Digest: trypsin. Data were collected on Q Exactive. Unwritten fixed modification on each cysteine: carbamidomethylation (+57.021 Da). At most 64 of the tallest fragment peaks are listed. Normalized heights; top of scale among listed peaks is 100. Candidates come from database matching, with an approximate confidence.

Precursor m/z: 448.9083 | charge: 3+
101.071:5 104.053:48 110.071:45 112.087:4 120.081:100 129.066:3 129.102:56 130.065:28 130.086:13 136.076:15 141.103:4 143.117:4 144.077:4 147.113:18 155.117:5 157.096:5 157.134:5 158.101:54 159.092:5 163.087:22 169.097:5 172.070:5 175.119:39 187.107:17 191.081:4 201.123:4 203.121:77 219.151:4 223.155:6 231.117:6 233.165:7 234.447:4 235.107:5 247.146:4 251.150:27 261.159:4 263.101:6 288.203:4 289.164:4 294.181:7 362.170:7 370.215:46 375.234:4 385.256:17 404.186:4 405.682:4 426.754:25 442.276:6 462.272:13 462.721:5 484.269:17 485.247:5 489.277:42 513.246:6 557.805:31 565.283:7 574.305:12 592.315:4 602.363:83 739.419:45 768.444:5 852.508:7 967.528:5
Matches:
- MVFDLHLNSLR - 99%
Calculated monoisotopic mass: 1343.7020 Da; Explained intensity: 64%; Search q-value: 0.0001; From protein: Vacuolar protein sorting-associated protein (SHCRBa_261_H05_R_30, A0A059PZE8); Protein positions: 462-472; Order not fixed by the main ion series: M1-V2
Identified fragments: 120.08 [imm. F], 602.36 [y5], 203.12 [a2], 104.05 [imm. M], 370.22 [y6++], 739.42 [y6], 110.07 [imm. H], 489.28 [y4], 175.12 [y1], 557.81 [y9++], 251.15 [internal LH], 426.75 [y7++], 484.27 [y8++], 362.17 [internal VFD], 852.51 [y7], 231.12 [b2], 263.10 [internal FD], 223.16 [internal LH-CO], 513.25 [internal FDLH], 235.11 [internal FD-CO], 967.53 [y8], 375.23 [y3], 201.12 [internal SL], 247.15 [internal VF], 219.15 [internal VF-CO], 288.20 [y2], 112.09 [imm. R-NH3]